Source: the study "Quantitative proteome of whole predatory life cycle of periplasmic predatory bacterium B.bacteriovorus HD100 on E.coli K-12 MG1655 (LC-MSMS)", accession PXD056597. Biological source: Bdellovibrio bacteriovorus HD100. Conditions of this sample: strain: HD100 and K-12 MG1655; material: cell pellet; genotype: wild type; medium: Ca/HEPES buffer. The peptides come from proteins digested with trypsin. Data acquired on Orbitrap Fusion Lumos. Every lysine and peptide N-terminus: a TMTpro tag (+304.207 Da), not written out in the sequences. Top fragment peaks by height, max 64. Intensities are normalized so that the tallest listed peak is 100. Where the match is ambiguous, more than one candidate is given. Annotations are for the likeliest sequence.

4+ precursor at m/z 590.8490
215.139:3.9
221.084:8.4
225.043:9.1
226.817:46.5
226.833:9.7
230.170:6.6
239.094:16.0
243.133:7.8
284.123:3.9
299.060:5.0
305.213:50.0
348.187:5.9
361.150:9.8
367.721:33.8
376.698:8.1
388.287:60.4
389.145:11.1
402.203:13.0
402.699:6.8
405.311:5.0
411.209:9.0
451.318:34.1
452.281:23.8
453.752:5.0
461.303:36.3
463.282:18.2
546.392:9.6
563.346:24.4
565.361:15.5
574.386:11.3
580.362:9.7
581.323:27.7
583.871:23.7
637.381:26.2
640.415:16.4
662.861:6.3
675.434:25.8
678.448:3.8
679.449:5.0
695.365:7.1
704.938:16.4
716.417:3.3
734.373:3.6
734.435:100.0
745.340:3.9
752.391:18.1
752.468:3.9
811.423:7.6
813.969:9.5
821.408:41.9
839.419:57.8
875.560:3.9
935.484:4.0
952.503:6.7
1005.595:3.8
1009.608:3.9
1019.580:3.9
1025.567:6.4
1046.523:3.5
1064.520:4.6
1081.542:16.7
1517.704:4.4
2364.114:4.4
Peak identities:
| m/z | ion |
|---|---|
| 451.318 | y1 |
| 580.362 | y2 |
| 637.381 | y3 |
| 734.435 | y4 |
| 367.721 | y4++ |
| 583.871 | y5++ |
| 640.415 | y6++ |
| 704.938 | y7++ |
| 452.281 | b1 |
| 581.323 | b2 |
| 695.365 | b3 |
| 752.391 | b4 |
| 839.419 | b5 |
| 952.503 | b6 |
| 1081.542 | b7 |
| 813.969 | b9++ |
| 716.417 | y4-H2O |
| 752.468 | y8-H2O++ |
| 734.373 | b4-H2O |
| 821.408 | b5-H2O |
| 935.484 | b6-NH3 |
| 1064.520 | b7-NH3 |
| 811.423 | a5 |
| 215.139 | internal IE-CO |
| 243.133 | internal IE |
| 284.123 | internal PGE |
| 546.392 | internal IK |
| 675.434 | internal EIK |
| 305.213 | intact tag |
Possible peptides:
* FENGSIEIKPGEK | 99%
Theoretical neutral mass: 2359.3569 Da | Explained intensity: 60% | Backbone bonds with an ion: 12 of 12 | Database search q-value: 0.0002 | Protein match: Pyruvate kinase (pykA, Q6MLB5) | Neutral mass: 2359.367 Da | Stretches of unproven order: none